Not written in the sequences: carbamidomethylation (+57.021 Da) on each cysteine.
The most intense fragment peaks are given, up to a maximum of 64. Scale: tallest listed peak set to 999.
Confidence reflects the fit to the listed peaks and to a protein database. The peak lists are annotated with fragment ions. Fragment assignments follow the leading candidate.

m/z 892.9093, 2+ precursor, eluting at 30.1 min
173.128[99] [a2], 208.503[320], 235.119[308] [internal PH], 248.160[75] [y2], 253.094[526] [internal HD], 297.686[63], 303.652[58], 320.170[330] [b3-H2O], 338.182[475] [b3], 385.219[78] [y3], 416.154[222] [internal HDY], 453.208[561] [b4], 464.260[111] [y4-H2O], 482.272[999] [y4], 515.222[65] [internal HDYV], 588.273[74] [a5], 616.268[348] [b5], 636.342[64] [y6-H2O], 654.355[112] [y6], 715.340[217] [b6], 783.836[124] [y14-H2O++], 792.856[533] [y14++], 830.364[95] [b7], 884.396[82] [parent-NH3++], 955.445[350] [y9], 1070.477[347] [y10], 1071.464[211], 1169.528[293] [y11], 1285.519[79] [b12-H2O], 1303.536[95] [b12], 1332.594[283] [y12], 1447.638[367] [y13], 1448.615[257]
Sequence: SIHDYVDGEDATPHTK (prob. 0.99)
Modified residues: none | Molecular formula: C76H113N21O29 | Monoisotopic mass: 1783.8013 Da | Error: +1.5 ppm | Share of listed intensity explained: 89% | Backbone bonds with an ion: 10 of 15 | Protein match: Aconitate hydratase A (RAM_25225, A0A9R0NZK6) | Order not fixed by the main ion series: S1-I2, G8-D10, A11-T12, T15-K16

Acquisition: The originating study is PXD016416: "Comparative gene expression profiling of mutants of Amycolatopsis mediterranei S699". The origin of the sample is Amycolatopsis mediterranei S699. The sample: material: cells. The enzyme used for digestion was trypsin. Recorded on Q Exactive.